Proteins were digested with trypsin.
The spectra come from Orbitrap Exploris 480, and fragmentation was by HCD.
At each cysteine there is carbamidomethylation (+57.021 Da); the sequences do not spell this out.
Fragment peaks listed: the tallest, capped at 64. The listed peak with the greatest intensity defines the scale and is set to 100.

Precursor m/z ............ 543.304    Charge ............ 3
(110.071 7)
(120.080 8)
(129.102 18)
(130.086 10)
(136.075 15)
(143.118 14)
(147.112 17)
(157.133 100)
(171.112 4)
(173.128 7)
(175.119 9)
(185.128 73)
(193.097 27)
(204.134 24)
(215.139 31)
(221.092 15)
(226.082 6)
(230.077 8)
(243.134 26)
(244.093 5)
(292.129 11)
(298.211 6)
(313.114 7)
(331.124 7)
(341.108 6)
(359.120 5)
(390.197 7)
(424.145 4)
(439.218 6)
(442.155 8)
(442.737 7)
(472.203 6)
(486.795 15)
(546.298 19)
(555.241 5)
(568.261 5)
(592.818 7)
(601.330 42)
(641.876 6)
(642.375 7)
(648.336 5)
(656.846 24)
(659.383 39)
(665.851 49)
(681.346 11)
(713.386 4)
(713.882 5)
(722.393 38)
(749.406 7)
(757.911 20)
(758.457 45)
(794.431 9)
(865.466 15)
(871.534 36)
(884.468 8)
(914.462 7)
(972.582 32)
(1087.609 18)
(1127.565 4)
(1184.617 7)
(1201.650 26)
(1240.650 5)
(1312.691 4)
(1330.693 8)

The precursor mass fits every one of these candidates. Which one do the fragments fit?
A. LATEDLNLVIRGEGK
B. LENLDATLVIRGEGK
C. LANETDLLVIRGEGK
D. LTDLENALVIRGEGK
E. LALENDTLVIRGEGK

LALENDTLVIRGEGK, choice E.

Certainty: secure
Labelled peaks: 147.11 y1; 204.13 y2; 390.20 y4; 546.30 y5; 659.38 y6; 758.46 y7; 871.53 y8; 972.58 y9; 486.80 y9^2+; 1087.61 y10; 1201.65 y11; 601.33 y11^2+; 1330.69 y12; 665.85 y12^2+; 722.39 y13^2+; 757.91 y14^2+; 185.13 b2; 298.21 b3; 129.10 y1-H2O; 130.09 y1-NH3; 1184.62 y11-NH3; 592.82 y11-NH3^2+; 1312.69 y12-H2O; 656.85 y12-H2O^2+; 713.39 y13-H2O^2+; 713.88 y13-NH3^2+; 157.13 a2; 215.14 int(TL); 226.08 int(EN-H2O); 230.08 int(ND); 243.13 int(LE); 244.09 int(EN); 313.11 int(NDT-H2O); 331.12 int(NDT); 341.11 int(END-H2O); 359.12 int(END); 472.20 int(LEND)